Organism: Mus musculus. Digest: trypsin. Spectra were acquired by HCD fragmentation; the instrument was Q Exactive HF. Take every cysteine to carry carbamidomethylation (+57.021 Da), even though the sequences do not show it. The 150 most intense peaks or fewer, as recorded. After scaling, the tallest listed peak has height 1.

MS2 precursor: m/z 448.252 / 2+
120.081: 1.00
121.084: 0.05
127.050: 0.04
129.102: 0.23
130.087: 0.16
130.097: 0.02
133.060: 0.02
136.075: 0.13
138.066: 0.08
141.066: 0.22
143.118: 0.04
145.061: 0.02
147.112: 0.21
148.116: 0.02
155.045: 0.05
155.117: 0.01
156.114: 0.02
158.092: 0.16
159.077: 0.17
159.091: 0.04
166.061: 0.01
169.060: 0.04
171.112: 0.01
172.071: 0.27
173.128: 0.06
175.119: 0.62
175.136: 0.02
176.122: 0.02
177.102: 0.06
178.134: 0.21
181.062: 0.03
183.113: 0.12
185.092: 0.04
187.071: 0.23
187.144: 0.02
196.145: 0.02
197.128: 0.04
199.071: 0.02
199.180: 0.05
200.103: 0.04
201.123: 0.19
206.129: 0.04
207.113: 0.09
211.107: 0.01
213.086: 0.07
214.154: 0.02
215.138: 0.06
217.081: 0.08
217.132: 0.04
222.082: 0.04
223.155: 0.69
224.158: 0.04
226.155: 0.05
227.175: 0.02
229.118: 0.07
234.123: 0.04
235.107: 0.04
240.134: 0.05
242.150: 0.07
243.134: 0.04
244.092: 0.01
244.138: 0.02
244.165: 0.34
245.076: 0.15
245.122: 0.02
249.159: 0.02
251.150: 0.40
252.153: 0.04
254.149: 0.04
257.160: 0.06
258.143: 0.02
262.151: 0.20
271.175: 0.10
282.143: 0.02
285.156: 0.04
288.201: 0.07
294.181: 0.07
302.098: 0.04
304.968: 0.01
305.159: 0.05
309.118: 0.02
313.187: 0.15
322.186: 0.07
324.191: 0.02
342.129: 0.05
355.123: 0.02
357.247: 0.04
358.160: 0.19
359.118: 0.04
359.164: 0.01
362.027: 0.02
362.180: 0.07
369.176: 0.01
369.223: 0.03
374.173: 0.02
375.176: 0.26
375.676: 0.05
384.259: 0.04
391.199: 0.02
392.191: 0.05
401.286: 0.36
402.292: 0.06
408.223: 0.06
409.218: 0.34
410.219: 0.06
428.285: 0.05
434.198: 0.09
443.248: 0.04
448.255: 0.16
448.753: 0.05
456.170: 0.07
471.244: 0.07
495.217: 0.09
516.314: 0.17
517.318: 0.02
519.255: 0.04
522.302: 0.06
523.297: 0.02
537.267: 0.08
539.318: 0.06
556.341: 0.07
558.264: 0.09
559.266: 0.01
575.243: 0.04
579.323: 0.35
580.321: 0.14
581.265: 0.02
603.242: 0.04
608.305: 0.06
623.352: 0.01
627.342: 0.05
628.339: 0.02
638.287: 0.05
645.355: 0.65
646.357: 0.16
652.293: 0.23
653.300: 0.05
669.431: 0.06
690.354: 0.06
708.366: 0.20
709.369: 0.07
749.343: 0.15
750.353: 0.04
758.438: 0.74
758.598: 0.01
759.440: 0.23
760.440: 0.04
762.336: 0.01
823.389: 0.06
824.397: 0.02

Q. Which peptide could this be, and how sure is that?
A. HLEDLIR [99%]

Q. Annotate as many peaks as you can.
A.
mz,ion
158.092,y1-NH3+
175.119,y1+
176.122,y1+ M+1
223.155,a2+
224.158,a2+ M+1
251.150,b2+
252.153,b2+ M+1
271.175,y2-NH3+
288.201,y2+
358.160,internal LED
359.164,internal LED M+1
362.180,b3-H2O+
384.259,y3-NH3+
401.286,y3+
402.292,y3+ M+1
448.255,parent++
448.753,parent++ M+1
471.244,internal LEDL
495.217,b4+
516.314,y4+
517.318,y4+ M+1
608.305,b5+
627.342,y5-H2O+
645.355,y5+
646.357,y5+ M+1
758.438,y6+
759.440,y6+ M+1
760.440,y6+ M+2